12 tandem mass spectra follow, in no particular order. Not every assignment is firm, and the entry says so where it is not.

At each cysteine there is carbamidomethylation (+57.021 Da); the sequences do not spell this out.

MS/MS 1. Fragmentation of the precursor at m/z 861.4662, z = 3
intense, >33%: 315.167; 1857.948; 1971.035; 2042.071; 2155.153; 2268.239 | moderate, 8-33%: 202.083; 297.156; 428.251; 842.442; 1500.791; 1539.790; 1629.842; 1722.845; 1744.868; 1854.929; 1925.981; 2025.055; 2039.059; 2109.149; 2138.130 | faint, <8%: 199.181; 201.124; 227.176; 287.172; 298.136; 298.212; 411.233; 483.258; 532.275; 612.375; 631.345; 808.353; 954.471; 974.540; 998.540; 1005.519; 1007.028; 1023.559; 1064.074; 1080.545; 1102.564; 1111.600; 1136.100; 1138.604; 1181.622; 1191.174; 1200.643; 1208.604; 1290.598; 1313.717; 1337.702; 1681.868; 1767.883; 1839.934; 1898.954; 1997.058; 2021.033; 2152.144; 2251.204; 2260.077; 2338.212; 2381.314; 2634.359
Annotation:
y5	532.275
y6	631.345
y8	842.442
y11	1181.622
y13	1500.791
y14	1629.842
y15	1744.868
y16	1857.948
y17	1971.035
y18	2042.071
y19	2155.153
y20	2268.239
y21	2381.314
y21^2	1191.174
b2	202.083
b3	315.167
b4	428.251
b6	612.375
b20^2	1111.600
y16-18	1839.934
y18-17	2025.055
y19-17	2138.130
y20-17	2251.204
b3-18	297.156
b3-17	298.136
a3	287.172
LI-28 internal	199.181
SL internal	201.124
LI internal	227.176
ILA internal	298.212
Sequence: NSLILAILDEYRPNKPNVGNVS[Formyl]K, very likely, 85%

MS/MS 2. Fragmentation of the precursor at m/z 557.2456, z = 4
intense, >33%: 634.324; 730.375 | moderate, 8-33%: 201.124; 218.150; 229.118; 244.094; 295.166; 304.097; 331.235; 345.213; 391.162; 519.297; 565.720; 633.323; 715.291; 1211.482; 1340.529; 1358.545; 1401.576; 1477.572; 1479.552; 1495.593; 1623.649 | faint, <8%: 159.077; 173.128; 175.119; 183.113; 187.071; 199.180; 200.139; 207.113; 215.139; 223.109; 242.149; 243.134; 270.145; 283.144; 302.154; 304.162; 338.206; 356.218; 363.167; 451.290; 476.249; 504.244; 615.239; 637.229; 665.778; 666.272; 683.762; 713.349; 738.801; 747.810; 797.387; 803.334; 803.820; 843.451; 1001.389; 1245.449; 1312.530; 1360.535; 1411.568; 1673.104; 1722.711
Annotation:
y2	218.150
y3	331.235
y5	519.297
y6	634.324
y7	797.387
y14^2	747.810
y15	1623.649
y16	1722.711
b2	229.118
b5	504.244
b13	1358.545
y2-18	200.139
y14-18^2	738.801
y15-17^2	803.820
b13-18	1340.529
b14-18	1411.568
a2	201.124
a5	476.249
DAG internal	244.094
GMI internal	302.154
DGM internal	304.097
DAGF internal	391.162
Sequence: IDAGFVEGDTVSEAYDGMIAK plus a calcium ion in place of two protons (+37.947 Da), site not determined, very likely, 90%

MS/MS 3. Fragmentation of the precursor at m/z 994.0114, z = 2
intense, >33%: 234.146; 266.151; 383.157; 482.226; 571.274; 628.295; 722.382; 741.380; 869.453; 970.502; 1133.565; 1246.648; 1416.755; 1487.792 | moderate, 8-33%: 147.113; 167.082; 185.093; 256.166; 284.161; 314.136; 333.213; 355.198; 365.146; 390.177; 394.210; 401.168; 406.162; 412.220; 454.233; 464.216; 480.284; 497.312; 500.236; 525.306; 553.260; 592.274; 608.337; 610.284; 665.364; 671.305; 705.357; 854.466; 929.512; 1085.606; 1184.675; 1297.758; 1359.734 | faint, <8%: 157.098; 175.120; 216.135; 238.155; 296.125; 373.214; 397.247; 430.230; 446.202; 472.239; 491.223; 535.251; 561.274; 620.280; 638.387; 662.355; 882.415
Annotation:
y1	147.113
y2	234.146
y3	333.213
y4	480.284
y5	608.337
y6	665.364
y7	722.382
y8	869.453
y9	970.502
y10	1133.565
y11	1246.648
y12	1359.734
y13	1416.755
y14	1487.792
b3	314.136
b4	401.168
b5	500.236
b6	571.274
b7	628.295
b8	741.380
b9	854.466
y2-18	216.135
y7-17	705.357
b3-18	296.125
b4-18	383.157
b5-18	482.226
b6-18	553.260
b7-18	610.284
a5	472.239
PS-28 internal	157.098
PS-18 internal	167.082
PS internal	185.093
PSV-18 internal	266.151
PSV internal	284.161
PSVA internal	355.198
FGGQ internal	390.177
PSVAG internal	412.220
PSVAGI internal	525.306
Sequence: [Formyl]-STPSVAGIIYTFGGQFVSK, likely, 70%; or S[Formyl]TPSVAGIIYTFGGQFVSK, long shot, 10%; or ST[Formyl]PSVAGIIYTFGGQFVSK, long shot, 5%
Positional isomers that this scan does not fully resolve.

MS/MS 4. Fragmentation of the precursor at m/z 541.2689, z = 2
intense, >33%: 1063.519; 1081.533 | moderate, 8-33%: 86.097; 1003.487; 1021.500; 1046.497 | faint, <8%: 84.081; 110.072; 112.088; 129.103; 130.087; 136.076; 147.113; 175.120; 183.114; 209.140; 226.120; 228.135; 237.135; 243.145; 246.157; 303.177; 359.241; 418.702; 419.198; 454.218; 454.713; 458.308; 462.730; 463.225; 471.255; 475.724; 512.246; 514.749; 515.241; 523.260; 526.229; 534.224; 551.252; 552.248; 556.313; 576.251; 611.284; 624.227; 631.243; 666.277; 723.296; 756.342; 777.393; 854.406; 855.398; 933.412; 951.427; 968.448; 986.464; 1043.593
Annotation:
y1	175.120
y2	246.157
y3	359.241
y4	458.308
y5	611.284
y7	854.406
y8	968.448
b2	228.135
b4	471.255
b5	624.227
b6	723.296
b7^2	418.702
b8^2	454.218
y7-17^2	419.198
y8-17	951.427
y8-18^2	475.724
p	1081.533
Imm-K-17	84.081
Imm-L/I	86.097
Imm-R-17	112.088
Sequence: LNKDDVLAR with a calcium ion in place of two protons (+37.947 Da) (unlocalised), very likely, 90%

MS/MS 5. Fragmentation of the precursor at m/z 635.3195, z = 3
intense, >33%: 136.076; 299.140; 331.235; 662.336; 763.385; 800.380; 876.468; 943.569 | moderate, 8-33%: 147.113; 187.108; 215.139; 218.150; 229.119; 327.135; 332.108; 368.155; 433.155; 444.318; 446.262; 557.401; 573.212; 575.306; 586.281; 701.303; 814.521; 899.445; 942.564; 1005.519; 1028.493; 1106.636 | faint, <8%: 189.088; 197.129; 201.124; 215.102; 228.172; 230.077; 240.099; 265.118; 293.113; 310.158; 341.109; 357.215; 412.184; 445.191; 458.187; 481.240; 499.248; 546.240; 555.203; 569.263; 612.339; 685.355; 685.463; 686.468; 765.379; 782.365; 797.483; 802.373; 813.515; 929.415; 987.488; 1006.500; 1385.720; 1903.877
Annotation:
y1	147.113
y2	218.150
y3	331.235
y4	446.262
y5	575.306
y6	662.336
y7	763.385
y8	876.468
y9	1005.519
b2	228.172
b3	357.215
b5	586.281
b6	685.355
b7	800.380
b8	899.445
b9	1028.493
y2-17	201.124
y14-18^2	765.379
b5-17	569.263
b7-18	782.365
N[Deamidated]V-28 internal	187.108
TS internal	189.088
LT-18 internal	197.129
N[Deamidated]V internal	215.102
LT internal	215.139
VE internal	229.119
NN[Deamidated] internal	230.077
SED internal	332.108
TSED internal	433.155
SEDL internal	445.191
ENN[Deamidated]V internal	458.187
Sequence: VKENN[Deamidated]VDVELTSEDLAK, likely, 65%; or VKEN[Deamidated]NVDVELTSEDLAK, long shot, 35%
Positional isomers that this scan does not fully resolve.

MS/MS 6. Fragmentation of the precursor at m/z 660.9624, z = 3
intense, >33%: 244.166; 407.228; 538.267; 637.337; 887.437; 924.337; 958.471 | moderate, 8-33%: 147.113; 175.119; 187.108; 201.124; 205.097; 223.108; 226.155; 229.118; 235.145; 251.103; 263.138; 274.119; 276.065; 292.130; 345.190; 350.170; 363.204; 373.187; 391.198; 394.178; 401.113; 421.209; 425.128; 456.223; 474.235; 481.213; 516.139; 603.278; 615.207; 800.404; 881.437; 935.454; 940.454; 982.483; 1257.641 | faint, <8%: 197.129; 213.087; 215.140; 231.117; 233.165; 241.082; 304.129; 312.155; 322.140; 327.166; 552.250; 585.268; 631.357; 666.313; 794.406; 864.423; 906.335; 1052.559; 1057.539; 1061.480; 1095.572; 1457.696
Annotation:
y1	147.113
y2	244.166
y3	407.228
y4	538.267
y5	637.337
y6	800.404
y7	887.437
y8	958.471
y9	1057.539
b2	205.097
b3	292.130
b4	391.198
b8	924.337
y2-18	226.155
y8-18	940.454
b3-18	274.119
b4-18	373.187
b8-18	906.335
a4	363.204
SV internal	187.108
VT[Formyl]-28 internal	201.124
SY-28 internal	223.108
VT[Formyl] internal	229.118
VM internal	231.117
YV-28 internal	235.145
SY internal	251.103
YV internal	263.138
CD internal	276.065
ASY-18 internal	304.129
ASY internal	322.140
SYV internal	350.170
YVM internal	394.178
VASY internal	421.209
SYVM internal	481.213
Sequence: FGSVT[Formyl]ECDVASYVMYPK, long shot, 30%

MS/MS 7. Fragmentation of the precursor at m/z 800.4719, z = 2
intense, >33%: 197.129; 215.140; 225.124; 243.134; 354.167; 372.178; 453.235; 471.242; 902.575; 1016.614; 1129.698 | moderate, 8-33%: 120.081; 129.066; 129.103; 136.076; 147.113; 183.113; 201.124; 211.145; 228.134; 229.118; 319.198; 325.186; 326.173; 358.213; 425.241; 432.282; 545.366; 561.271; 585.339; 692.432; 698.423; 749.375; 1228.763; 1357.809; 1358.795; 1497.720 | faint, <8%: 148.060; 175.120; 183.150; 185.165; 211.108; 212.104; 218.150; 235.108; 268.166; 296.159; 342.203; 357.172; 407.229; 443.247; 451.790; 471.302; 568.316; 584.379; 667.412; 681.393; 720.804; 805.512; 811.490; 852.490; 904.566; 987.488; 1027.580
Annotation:
y1	147.113
y2	218.150
y3	319.198
y4	432.282
y5	545.366
y6	692.432
y7	805.512
y8	902.575
y8^2	451.790
y9	1016.614
y10	1129.698
y11	1228.763
y12	1357.809
b2	243.134
b3	372.178
b4	471.242
y1-18	129.103
y2-17	201.124
b2-18	225.124
b3-18	354.167
b4-18	453.235
a2	215.140
a4	443.247
PL-28 internal	183.150
EV-18 internal	211.108
PL internal	211.145
NP internal	212.104
IN internal	228.134
EV internal	229.118
INP internal	325.186
IEV internal	342.203
PLF internal	358.213
PLFLL internal	584.379
Imm-F	120.081
Sequence: EIEVINPLFLLTAK, near certain, 99%

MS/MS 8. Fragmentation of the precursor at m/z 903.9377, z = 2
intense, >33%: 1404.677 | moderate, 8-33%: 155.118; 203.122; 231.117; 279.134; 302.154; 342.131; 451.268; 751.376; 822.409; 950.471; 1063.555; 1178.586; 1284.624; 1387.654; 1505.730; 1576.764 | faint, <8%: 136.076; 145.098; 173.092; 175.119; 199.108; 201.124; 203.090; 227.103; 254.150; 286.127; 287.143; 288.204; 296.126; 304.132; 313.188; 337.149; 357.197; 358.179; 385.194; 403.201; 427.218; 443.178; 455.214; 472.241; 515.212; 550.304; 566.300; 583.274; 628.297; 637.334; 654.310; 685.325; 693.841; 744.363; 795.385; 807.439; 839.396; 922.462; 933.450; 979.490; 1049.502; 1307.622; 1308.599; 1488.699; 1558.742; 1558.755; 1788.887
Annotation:
y1	175.119
y2	288.204
y3	451.268
y4	566.300
y5	637.334
y6	751.376
y7	822.409
y8	950.471
y9	1063.555
y10	1178.586
y11	1307.622
y11^2	654.310
y12	1404.677
y13	1505.730
y14	1576.764
b2	231.117
b3	302.154
b4	403.201
y8-17	933.450
y12-17	1387.654
y12-18^2	693.841
y13-17	1488.699
y13-18^2	744.363
y14-18	1558.755
b4-18	385.194
b8-18	839.396
a2	203.122
AT-28 internal	145.098
AT internal	173.092
TP internal	199.108
PE internal	227.103
MAT internal	304.132
LQA internal	313.188
PED internal	342.131
TPED internal	443.178
PEDL internal	455.214
PEDLQ internal	583.274
Imm-Y	136.076
Sequence: VMATPEDLQANADYIR, near certain, 99%

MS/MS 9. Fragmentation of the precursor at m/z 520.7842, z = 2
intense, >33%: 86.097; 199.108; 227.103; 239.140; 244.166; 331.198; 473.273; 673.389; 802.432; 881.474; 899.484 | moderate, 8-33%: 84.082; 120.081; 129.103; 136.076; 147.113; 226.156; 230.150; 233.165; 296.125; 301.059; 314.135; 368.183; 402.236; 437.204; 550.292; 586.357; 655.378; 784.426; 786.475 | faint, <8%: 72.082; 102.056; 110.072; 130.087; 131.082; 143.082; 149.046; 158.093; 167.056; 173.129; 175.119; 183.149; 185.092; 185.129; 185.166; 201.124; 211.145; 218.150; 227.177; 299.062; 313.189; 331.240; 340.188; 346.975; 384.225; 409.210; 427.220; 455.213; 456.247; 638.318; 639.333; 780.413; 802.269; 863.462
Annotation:
y1	147.113
y2	244.166
y3	331.198
y4	402.236
y5	473.273
y6	586.357
y7	673.389
y8	802.432
y9	899.484
b2	239.140
b3	368.183
b4	455.213
b6	639.333
y1-18	129.103
y1-17	130.087
y2-18	226.156
y3-18	313.189
y4-18	384.225
y5-17	456.247
y7-18	655.378
y8-18	784.426
y9-18	881.474
b4-18	437.204
b5-18	550.292
a2	211.145
a3	340.188
a4	427.220
AA internal	143.082
SL-28 internal	173.129
SP internal	185.092
LA internal	185.129
PE-28 internal	199.108
SL internal	201.124
PE internal	227.103
PES-18 internal	296.125
PES internal	314.135
Imm-K-17	84.082
Imm-L/I	86.097
Imm-E	102.056
Sequence: [Formyl]-LPESLAASPK, very likely, 90%

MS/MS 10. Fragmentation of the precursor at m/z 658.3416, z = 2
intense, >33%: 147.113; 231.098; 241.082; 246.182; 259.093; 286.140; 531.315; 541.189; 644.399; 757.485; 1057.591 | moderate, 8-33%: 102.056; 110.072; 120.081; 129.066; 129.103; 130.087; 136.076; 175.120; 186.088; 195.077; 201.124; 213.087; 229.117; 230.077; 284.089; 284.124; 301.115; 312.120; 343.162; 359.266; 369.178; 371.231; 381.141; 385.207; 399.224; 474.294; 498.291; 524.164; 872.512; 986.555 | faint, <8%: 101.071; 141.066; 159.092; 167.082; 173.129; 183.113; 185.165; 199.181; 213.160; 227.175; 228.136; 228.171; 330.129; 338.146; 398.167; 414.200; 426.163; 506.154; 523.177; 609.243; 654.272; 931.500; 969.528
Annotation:
y1	147.113
y2	246.182
y3	359.266
y4	474.294
y5	531.315
y6	644.399
y7	757.485
y8	872.512
y9	986.555
y10	1057.591
b2	259.093
b3	330.129
y1-18	129.103
y1-17	130.087
y2-18	228.171
y9-17	969.528
b2-18	241.082
b3-18	312.120
b4-18	426.163
b5-18	541.189
b6-18	654.272
a1	102.056
a2	231.098
IV-28 internal	185.165
AN internal	186.088
LL-28 internal	199.181
DL-28 internal	201.124
IV internal	213.160
LL internal	227.175
DL internal	229.117
ND internal	230.077
LGD internal	286.140
AND internal	301.115
NDL internal	343.162
GDIV internal	385.207
DLLG internal	399.224
ANDL internal	414.200
Sequence: EEANDLLGDIVK, near certain, 99%

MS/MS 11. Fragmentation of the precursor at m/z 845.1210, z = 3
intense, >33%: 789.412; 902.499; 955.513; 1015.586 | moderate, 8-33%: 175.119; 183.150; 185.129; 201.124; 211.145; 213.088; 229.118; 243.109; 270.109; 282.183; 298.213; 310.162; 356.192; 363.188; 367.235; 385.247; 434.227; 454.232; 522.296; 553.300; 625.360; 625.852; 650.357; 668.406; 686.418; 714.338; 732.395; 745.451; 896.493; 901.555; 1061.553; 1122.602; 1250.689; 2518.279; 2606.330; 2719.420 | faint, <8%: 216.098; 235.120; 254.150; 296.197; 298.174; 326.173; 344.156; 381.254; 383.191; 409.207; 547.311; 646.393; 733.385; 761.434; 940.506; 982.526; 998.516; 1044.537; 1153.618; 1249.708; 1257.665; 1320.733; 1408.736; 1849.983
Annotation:
y3	363.188
y4	434.227
y5	547.311
y7	732.395
y8	789.412
y9	902.499
y10	1015.586
b2	185.129
b3	298.213
b4	385.247
b10	1061.553
b4-18	367.235
GGQ internal	243.109
TNQ internal	344.156
NQI internal	356.192
Sequence: LAISLFETADITNQIIGGQLASEK picked at isotope +1, likely, 75%; or LAISLFETADITN[Deamidated]QIIGGQLASEK, long shot, 15%
The extra dalton could be deamidation or an isotope peak.

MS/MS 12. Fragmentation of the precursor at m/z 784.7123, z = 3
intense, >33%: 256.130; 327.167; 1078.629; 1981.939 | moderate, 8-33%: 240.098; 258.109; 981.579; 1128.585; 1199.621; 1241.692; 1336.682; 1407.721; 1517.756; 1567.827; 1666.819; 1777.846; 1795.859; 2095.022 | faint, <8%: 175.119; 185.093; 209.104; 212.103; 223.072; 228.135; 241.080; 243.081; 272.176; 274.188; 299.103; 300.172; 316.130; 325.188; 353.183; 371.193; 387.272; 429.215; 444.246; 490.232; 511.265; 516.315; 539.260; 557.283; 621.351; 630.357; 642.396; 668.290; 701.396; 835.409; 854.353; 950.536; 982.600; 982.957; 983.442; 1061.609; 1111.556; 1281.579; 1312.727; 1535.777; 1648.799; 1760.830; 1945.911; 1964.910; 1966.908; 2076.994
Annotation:
y1	175.119
y2	274.188
y3	387.272
y4	516.315
y5	630.357
y6	701.396
y10	1336.682
y11	1407.721
y12	1535.777
y13	1666.819
y14	1795.859
y15	1981.939
y16	2095.022
b2	258.109
b3	371.193
b15^2	983.442
y12-18	1517.756
y13-18	1648.799
y14-18	1777.846
y15-17	1964.910
y15-17^2	982.957
b2-18	240.098
b2-17	241.080
b3-18	353.183
b4-18	539.260
IW-28 internal	272.176
IW internal	300.172
WE internal	316.130
IWE internal	429.215
Sequence: EQIWEMQAH[Oxidation]AGK[Biotin]ANELVR, very likely, 85%

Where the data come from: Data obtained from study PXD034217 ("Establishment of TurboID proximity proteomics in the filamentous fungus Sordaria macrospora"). Sample source (organism): Sordaria macrospora. Digestion of the proteins employed trypsin. Instrument: Q Exactive HF. Where isotope peaks gave a fragment's charge, it was converted to its singly charged m/z.